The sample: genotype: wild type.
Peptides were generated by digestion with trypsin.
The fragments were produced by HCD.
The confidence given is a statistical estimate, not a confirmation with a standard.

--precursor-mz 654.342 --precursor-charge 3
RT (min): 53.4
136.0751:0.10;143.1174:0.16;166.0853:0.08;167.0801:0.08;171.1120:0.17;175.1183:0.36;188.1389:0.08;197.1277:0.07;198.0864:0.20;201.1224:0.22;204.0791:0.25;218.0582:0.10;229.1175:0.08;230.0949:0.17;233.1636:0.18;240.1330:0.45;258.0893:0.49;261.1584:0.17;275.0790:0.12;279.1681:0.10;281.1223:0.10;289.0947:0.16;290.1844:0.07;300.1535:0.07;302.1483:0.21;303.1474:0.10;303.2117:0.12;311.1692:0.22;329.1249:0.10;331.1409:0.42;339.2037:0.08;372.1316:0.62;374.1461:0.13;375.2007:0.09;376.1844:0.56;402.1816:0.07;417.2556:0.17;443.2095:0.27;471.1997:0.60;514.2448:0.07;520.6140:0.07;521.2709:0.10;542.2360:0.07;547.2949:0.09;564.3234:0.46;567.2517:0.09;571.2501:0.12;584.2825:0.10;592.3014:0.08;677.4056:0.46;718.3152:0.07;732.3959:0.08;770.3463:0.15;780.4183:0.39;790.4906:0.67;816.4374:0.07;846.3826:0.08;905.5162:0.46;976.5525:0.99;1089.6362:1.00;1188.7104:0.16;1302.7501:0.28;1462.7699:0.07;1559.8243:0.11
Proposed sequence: IGC(+57.02)APC(+57.02)NVIADILFNKR [very high, 99%]
Modified residues: carbamidomethylation on C3 and carbamidomethylation on C6
Elemental formula: C85H141N25O24S2
Share of listed intensity explained: 72%
Cleavages seen: 15 of 16
Observed mass: 1960.004 Da
Peptide ends: one end was not made by the enzyme
Fragment assignments:
1089.6362 → y9
976.5525 → y8
790.4906 → y6
372.1316 → int. PC(+57.02)N
471.1997 → int. PC(+57.02)NV
258.0893 → int. PC(+57.02)
905.5162 → y7
564.3234 → y4
677.4056 → y5
331.1409 → b3
780.4183 → y13++
175.1183 → y1
1302.7501 → y11
201.1224 → int. DI-CO
233.1636 → int. LF-CO
261.1584 → int. LF
171.1120 → b2
230.0949 → int. PC(+57.02)-CO
417.2556 → y3
1188.7104 → y10
289.0947 → int. GC(+57.02)A
143.1174 → a2
374.1461 → int. C(+57.02)NV
275.0790 → int. C(+57.02)N
303.2117 → y2
1559.8243 → y13
329.1249 → int. C(+57.02)AP
584.2825 → int. PC(+57.02)NVI
218.0582 → int. GC(+57.02)
303.1474 → a3
375.2007 → int. LFN
547.2949 → y4-NH3
229.1175 → int. DI
339.2037 → y5++
300.1535 → int. IAD
402.1816 → b4
1462.7699 → y12